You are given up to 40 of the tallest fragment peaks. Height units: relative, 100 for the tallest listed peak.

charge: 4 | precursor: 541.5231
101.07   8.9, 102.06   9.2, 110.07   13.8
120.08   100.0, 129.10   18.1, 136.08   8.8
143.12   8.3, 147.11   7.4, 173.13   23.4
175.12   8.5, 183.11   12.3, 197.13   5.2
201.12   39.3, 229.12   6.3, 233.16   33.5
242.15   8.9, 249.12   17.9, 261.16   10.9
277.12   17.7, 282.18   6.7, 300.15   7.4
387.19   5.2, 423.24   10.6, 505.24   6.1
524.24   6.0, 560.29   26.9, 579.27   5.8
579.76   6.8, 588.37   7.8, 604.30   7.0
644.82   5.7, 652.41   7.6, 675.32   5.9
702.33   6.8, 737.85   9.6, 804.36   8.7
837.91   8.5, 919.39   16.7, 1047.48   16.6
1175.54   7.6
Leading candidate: IFEVSLADLQKDEDHSFR(me)
Conf.: 0.50
Competing matches: IFEVSLADLQKDED(me)HSFR [0.10]
Observed mass: 2162.063 Da
Fragment annotation for the first candidate:
101.07	immonium Q
102.06	immonium E
110.07	immonium H
120.08	immonium F
173.13	int SL-CO
183.11	int SL-H2O
201.12	int SL
229.12	int EV
233.16	a2
242.15	int LQ
249.12	int FE-CO
261.16	b2
277.12	int FE
300.15	int LAD
387.19	int SLAD
423.24	y3
524.24	y8 2+
560.29	y4
579.27	y9-H2O 2+
579.76	y9-NH3 2+
644.82	y10 2+
675.32	y5
702.33	y11 2+
737.85	y12 2+
804.36	y6
837.91	y14 2+
919.39	y7
1047.48	y8
1175.54	y9

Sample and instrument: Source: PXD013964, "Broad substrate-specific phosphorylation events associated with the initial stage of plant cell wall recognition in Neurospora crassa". The origin of the sample is Neurospora crassa. Experimental condition: strain: FGSC 2489; genotype: wild type; medium: Vogel's salts, pre-grown on 2% sucrose; treatment: glucomannodextrins; dose: 2 mM; time: 2 minute. Cleavage enzyme: trypsin. MS/MS acquired on Q Exactive.